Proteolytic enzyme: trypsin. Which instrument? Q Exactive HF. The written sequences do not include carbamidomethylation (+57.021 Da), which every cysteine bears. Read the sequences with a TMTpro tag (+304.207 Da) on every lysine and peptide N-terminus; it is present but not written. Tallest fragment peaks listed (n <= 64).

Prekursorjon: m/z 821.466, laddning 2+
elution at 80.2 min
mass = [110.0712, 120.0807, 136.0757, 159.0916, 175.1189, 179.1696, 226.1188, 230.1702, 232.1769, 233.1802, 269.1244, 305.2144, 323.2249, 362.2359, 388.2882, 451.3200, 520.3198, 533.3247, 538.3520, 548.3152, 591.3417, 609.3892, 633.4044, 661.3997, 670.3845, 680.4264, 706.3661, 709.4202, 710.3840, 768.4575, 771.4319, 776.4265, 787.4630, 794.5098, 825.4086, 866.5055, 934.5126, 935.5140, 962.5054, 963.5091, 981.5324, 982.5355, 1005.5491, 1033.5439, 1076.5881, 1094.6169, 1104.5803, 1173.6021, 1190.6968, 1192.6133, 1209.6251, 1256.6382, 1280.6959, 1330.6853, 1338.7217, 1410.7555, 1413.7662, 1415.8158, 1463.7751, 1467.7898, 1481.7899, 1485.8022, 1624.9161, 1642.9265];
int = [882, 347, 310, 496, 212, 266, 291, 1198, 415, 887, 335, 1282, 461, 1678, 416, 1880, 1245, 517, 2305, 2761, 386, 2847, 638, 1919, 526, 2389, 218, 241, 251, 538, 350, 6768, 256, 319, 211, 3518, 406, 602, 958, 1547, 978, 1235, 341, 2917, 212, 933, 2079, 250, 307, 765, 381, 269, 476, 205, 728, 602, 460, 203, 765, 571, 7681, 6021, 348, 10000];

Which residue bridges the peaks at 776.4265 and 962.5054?
The interval measures 186.0789 and matches tryptophan (W), residue mass 186.0793.

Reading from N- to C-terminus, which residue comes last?
K, that is, lysine.

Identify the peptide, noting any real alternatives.
GWIDWAASK
How sure: 0.99
Not ruled out: none found

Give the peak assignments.
- 159.0916: immonium W
- 305.2144: whole tag
- 362.2359: b1
- 451.3200: y1
- 520.3198: a2
- 538.3520: y2
- 548.3152: b2
- 609.3892: y3
- 633.4044: a3
- 661.3997: b3
- 680.4264: y4
- 776.4265: b4
- 866.5055: y5
- 934.5126: a5
- 962.5054: b5
- 981.5324: y6
- 1005.5491: a6
- 1033.5439: b6
- 1076.5881: a7
- 1094.6169: y7
- 1104.5803: b7
- 1173.6021: b8-18
- 1280.6959: y8